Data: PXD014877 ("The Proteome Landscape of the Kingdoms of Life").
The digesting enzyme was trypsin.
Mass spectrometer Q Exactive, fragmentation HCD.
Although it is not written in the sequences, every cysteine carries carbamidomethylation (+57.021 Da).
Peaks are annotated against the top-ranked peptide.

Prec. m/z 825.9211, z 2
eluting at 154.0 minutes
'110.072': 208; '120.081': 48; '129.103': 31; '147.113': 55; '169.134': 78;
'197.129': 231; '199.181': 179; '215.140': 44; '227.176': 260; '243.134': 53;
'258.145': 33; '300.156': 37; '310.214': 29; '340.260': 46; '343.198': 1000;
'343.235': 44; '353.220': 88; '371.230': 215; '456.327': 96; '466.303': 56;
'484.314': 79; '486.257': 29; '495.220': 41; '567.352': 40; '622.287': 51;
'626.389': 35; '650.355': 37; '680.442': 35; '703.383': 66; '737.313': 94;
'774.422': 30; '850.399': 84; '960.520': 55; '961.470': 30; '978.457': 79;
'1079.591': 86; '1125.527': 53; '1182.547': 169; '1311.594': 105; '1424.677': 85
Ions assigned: 147.113 is y1; 622.287 is y5; 737.313 is y6; 850.399 is y7; 978.457 is y8; 1125.527 is y9; 1182.547 is y10; 1311.594 is y11; 1424.677 is y12; 227.176 is b2; 340.260 is b3; 129.103 is y1-H2O; 199.181 is a2; 300.156 is internal-LEG; 120.081 is immonium F
Best hit: ILLEGFQIDCESVK
Estimated probability: 99%
Close rivals: none found
Modifications: only the fixed ones
Molecular formula: C73H119N17O24S
Calculated monoisotopic mass: 1649.8335 Da
Bonds covered: 9 of 13
Source protein: Diphthine--ammonia ligase (DPH6, A0A8V0XTU5)
Location: 653-666
Organism: Gallus gallus
Measured neutral mass: 1649.828 Da
Probable co-eluting peptide: LDEHIAQSELTSHVCASPLHLSVAPSVCLK/4 at m/z 825.42, with 495.220 is b4; 703.383 is y6; 774.422 is y7; 960.520 is y9